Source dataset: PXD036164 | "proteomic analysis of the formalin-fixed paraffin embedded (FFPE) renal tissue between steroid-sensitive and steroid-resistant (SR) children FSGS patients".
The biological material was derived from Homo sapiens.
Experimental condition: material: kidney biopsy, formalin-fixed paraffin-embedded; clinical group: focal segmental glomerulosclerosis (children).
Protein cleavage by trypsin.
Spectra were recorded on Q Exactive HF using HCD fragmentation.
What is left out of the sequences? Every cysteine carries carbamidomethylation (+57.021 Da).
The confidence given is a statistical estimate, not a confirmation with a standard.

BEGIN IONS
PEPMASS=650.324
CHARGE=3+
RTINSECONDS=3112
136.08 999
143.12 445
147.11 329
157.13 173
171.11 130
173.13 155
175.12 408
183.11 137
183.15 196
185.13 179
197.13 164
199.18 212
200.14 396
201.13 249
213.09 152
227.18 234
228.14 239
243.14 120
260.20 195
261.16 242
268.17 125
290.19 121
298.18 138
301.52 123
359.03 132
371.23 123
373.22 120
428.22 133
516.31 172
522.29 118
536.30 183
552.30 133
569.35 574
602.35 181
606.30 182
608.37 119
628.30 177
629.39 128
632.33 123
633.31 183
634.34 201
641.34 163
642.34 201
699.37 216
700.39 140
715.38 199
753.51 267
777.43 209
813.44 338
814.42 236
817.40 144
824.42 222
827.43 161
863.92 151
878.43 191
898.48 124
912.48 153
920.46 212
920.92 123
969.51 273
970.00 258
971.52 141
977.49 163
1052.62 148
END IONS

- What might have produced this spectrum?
  1. IAQDLEM[Oxidation]YGVNYFEIK [0.99]

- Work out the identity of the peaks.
  147.11: y1, 260.20: y2, 536.30: y4, 699.37: y5, 912.48: y7, 969.51: y8, 185.13: b2, 428.22: b4, 371.23: y3-H2O, 157.13: a2, 136.08: imm(Y)

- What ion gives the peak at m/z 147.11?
  The peak at m/z 147.11 belongs to y1, i.e. the last residue (K), charge 1+.

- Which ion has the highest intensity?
  What appears at m/z 136.08 is imm(Y), namely the immonium ion of tyrosine.